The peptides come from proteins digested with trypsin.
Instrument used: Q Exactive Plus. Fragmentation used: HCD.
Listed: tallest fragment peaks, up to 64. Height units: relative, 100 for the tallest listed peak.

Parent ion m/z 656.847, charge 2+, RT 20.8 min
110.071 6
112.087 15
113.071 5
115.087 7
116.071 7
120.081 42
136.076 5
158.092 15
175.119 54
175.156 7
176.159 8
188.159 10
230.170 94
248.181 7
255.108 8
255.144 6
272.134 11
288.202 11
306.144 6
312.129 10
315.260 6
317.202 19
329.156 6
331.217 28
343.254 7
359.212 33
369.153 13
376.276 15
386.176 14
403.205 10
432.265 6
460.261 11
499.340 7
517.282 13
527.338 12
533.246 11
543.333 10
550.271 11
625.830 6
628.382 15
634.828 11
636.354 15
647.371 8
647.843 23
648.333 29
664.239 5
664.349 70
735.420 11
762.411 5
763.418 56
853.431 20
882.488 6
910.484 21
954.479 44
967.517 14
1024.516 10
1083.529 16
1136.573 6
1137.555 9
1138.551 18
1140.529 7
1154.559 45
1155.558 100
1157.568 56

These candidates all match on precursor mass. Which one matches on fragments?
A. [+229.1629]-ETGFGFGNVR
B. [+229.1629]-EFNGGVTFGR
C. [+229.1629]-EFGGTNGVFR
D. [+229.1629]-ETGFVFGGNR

D fits best. Number of matched b and y ions: 8 for A, 5 for B, 4 for C and 12 for D.

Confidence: almost certain, 99%
Peak identities: [(112.087, "immonium R-NH3"), (120.081, "immonium F"), (158.092, "y1-NH3"), (175.119, "y1"), (230.170, "tag ion"), (272.134, "y2-NH3"), (306.144, "internal TGF"), (329.156, "y3-NH3"), (331.217, "a1"), (359.212, "b1"), (386.176, "y4-NH3"), (403.205, "y4"), (432.265, "a2"), (460.261, "b2"), (517.282, "b3"), (533.246, "y5-NH3"), (550.271, "y5"), (636.354, "a4"), (647.843, "p-H2O 2+"), (648.333, "p-NH3 2+"), (664.349, "b4"), (735.420, "a5"), (763.418, "b5"), (853.431, "y8"), (882.488, "a6"), (910.484, "b6"), (954.479, "y9"), (967.517, "b7")]